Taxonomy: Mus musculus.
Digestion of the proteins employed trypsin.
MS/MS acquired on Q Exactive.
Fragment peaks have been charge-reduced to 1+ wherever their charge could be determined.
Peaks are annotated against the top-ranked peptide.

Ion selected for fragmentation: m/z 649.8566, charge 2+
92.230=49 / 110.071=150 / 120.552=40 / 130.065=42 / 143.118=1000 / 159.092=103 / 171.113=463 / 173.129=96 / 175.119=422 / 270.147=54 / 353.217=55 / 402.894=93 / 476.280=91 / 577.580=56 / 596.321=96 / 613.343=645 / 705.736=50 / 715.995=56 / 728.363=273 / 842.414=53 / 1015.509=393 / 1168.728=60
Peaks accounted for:
mz,ion
175.119,y1
476.280,y4
613.343,y5
728.363,y6
1015.509,y9
171.113,b2
596.321,y5-NH3
353.217,b4-H2O
143.118,a2
110.071,imm. H
Best match: GLLSSLDHTSIR
Assignment confidence: firm, 99%
Modifications: none
Precursor error: -0.3 ppm
Matched intensity: 83%
Bonds covered: 6 of 11
Species: Mus musculus